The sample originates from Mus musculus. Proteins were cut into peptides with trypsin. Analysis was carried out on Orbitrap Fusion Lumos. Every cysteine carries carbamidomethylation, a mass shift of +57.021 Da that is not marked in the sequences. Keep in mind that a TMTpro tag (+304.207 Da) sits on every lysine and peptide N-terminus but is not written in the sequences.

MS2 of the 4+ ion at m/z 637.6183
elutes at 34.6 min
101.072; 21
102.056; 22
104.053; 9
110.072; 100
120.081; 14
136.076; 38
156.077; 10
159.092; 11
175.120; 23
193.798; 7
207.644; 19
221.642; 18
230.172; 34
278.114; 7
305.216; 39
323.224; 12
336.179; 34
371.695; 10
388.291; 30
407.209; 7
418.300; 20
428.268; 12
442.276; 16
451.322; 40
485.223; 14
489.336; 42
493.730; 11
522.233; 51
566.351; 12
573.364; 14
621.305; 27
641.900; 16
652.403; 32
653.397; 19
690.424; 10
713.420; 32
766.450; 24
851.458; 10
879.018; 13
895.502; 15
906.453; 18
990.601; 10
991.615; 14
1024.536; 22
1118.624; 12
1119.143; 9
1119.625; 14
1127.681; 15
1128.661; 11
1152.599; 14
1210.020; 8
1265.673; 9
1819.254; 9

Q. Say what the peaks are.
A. y1 +K = 451.322, y2 +D = 566.351, y3 +F = 713.420, y4²⁺ +K = 573.364, y5²⁺ +H = 641.900, y5³⁺ = 428.268, b1 +L = 418.300, b2 +A = 489.336, b3 +Y = 652.403, b4 +N = 766.450, b5 +E = 895.502, b6 +E = 1024.536, b7 +Q = 1152.599, b8 +I = 1265.673, YN internal = 278.114, imm. Q = 101.072, imm. E = 102.056, imm. H = 110.072, imm. F = 120.081, imm. Y = 136.076, cleaved tag = 305.216

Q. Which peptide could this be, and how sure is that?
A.
1. LAYNEEQIHKFDK | 0.99

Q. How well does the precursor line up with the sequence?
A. The error is +5.0 ppm relative to the theoretical m/z of 637.6151.

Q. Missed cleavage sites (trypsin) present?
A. After K10; 1 in total.

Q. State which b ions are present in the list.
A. b1, b2, b3, b4, b5, b6, b7 and b8.